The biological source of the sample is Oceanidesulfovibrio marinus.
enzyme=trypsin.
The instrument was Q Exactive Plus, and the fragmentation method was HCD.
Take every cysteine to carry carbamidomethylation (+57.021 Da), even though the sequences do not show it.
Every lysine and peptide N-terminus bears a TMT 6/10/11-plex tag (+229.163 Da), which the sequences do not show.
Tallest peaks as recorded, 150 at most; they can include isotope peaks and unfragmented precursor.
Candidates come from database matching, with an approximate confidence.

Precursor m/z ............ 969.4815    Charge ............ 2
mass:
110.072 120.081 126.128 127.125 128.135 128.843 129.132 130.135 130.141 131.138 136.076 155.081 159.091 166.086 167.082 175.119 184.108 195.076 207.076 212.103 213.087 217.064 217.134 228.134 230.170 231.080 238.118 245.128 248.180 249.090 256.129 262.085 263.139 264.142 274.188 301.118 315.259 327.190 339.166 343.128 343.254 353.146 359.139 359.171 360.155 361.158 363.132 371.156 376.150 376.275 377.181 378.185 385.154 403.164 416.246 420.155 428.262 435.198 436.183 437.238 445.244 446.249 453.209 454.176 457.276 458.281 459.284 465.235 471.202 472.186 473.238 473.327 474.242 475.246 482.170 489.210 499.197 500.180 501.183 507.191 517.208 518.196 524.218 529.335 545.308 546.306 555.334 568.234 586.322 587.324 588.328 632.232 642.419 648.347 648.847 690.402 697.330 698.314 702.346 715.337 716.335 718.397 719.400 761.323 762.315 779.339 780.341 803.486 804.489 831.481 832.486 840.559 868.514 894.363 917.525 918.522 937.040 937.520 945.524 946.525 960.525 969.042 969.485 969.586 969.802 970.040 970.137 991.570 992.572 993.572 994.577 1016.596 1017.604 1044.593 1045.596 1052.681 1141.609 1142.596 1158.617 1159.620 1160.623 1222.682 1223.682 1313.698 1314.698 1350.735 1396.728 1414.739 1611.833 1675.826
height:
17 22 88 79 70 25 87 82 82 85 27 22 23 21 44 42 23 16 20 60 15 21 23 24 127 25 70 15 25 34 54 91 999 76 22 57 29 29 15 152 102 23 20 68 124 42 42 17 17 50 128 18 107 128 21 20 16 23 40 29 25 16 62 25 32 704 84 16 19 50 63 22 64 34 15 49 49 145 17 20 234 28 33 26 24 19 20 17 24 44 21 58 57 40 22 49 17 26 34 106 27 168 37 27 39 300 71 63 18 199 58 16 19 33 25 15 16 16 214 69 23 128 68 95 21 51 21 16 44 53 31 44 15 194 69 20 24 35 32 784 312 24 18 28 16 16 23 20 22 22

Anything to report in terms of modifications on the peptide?
Yes, as follows: oxidation on M12.

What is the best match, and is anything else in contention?
LDPYINVDPGTM(ox)NPF
Certainty: 0.99

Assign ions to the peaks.
- imm. F, 120.081
- reporter ion, 126.128
- reporter ion, 127.125
- reporter ion, 128.135
- reporter ion, 129.132
- reporter ion, 130.135
- reporter ion, 130.141
- reporter ion, 131.138
- imm. Y, 136.076
- PG internal, 155.081
- y1, 166.086
- NP-CO internal, 184.108
- NP internal, 212.103
- DP internal, 213.087
- IN internal, 228.134
- tag ion, 230.170
- TM(ox)-H2O internal, 231.080
- PGT-H2O internal, 238.118
- y2-H2O, 245.128
- TM(ox) internal, 249.090
- PGT internal, 256.129
- M(ox)N internal, 262.085
- y2, 263.139
- y2 M+1, 264.142
- a1, 315.259
- b1, 343.254
- M(ox)NP internal, 359.139
- y3-H2O, 359.171
- y3-NH3, 360.155
- y3-NH3 M+1, 361.158
- TM(ox)N internal, 363.132
- DPGT internal, 371.156
- DPY internal, 376.150
- y3, 377.181
- y3 M+1, 378.185
- PGTM(ox) internal, 403.164
- GTM(ox)N internal, 420.155
- b2, 458.281
- b2 M+1, 459.284
- y4-NH3, 507.191
- PGTM(ox)N internal, 517.208
- y4, 524.218
- b3, 555.334
- a4, 690.402
- PYINVD internal, 702.346
- y7-CH4SO, 715.337
- y7-CH4SO M+1, 716.335
- b4, 718.397
- b4 M+1, 719.400
- y7-H2O, 761.323
- y7-NH3, 762.315
- y7, 779.339
- y7 M+1, 780.341
- a5, 803.486
- a5 M+1, 804.489
- b5, 831.481
- b5 M+1, 832.486
- y8, 894.363
- a6, 917.525
- a6 M+1, 918.522
- b6, 945.524
- b6 M+1, 946.525
- p^2, 969.485
- a7, 1016.596
- a7 M+1, 1017.604
- b7, 1044.593
- b7 M+1, 1045.596
- b8-H2O, 1141.609
- b8-NH3, 1142.596
- b8, 1159.620
- b8 M+1, 1160.623
- b10, 1313.698
- b10 M+1, 1314.698
- b11-H2O, 1396.728
- b11, 1414.739
- b13, 1675.826

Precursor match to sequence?
The calculated m/z comes out at 969.4795, for an error of +2.1 ppm.

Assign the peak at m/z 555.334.
The peak at m/z 555.334 belongs to b3, i.e. the first 3 residues (LDP), charge 1+.

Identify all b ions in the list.
b1, b2, b3, b4, b5, b6, b7, b8, b10, b11 and b13.